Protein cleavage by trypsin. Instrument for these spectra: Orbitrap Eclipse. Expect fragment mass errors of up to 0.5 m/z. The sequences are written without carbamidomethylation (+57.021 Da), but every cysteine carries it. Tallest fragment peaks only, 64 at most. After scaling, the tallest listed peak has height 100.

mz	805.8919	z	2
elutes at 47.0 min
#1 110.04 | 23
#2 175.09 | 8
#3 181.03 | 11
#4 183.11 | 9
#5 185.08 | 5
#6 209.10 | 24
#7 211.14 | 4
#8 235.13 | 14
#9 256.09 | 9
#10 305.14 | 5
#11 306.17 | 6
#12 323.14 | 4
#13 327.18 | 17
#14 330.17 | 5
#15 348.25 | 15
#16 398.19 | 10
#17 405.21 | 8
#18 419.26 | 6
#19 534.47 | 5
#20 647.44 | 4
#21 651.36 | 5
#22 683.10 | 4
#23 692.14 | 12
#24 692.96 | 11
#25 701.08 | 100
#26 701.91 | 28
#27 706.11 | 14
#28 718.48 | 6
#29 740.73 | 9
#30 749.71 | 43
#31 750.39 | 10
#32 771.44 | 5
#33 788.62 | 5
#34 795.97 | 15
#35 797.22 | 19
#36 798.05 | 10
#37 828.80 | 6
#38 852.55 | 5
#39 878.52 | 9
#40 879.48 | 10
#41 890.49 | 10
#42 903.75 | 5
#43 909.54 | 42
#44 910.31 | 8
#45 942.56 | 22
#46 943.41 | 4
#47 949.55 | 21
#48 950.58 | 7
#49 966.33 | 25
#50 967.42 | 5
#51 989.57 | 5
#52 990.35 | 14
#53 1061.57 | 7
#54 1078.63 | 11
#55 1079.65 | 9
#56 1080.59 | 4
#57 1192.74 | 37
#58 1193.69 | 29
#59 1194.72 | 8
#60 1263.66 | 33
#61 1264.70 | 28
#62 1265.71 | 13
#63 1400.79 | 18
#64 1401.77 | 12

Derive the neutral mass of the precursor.
Taking the proton mass 1.00728 off the m/z and then multiplying by 2 gives 1609.769 Da.

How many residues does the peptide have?
Number of residues: 14.

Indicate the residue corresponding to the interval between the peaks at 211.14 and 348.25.
It works out to 137.11, which fits histidine (H) (residue mass 137.06).

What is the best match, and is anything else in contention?
- LPHANEACALEVMR - high, 99%

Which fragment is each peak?
701.08 y12++
749.71 y13++
1192.74 y10
1263.66 y11
1193.69 y10 iso1
1264.70 y11 iso1
110.04 imm H
949.55 y8
797.22 precursor-H2O++
1400.79 y12
348.25 b3
1401.77 y12 iso1
692.14 y12-H2O++
1078.63 y9
183.11 a2
878.52 y7
1079.65 y9 iso1
175.09 y1
405.21 y3
950.58 y8 iso1
1061.57 y9-NH3
306.17 y2
718.48 y6
419.26 b4
330.17 b3-H2O
534.47 y4
647.44 y5
211.14 b2

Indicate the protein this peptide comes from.
Myosin H (TGME49_243250, A0A125YQD4), residues 91 to 104.